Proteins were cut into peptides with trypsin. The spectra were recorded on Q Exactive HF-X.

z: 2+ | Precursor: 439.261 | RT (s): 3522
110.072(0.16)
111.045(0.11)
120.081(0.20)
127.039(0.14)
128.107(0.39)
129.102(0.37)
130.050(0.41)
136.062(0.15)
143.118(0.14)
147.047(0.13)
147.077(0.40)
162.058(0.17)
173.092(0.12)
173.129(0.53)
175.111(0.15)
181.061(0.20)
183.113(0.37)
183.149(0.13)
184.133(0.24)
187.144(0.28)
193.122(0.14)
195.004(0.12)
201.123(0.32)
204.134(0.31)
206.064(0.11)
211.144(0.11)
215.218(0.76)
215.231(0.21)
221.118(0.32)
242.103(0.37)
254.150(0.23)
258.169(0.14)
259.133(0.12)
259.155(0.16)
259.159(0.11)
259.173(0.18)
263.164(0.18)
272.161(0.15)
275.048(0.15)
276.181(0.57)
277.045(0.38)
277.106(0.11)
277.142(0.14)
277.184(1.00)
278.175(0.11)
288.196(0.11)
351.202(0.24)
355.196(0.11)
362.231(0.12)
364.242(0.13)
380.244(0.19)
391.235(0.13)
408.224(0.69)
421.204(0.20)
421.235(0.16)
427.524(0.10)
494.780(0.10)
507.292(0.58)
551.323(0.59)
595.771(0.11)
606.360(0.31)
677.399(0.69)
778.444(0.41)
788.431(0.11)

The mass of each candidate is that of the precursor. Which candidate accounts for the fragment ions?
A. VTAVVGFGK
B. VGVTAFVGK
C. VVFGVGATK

A, sequence VTAVVGFGK. Matches (b and y ions) = 10 for A, 2 for B and 1 for C.

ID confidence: almost certain, 99%
Identified fragments: [(120.08, "immonium F"), (129.10, "y1-H2O+"), (173.13, "a2+"), (183.11, "b2-H2O+"), (201.12, "b2+"), (204.13, "y2+"), (254.15, "y5++"), (272.16, "b3+"), (351.20, "y3+"), (408.22, "y4+"), (507.29, "y5+"), (606.36, "y6+"), (677.40, "y7+"), (778.44, "y8+")]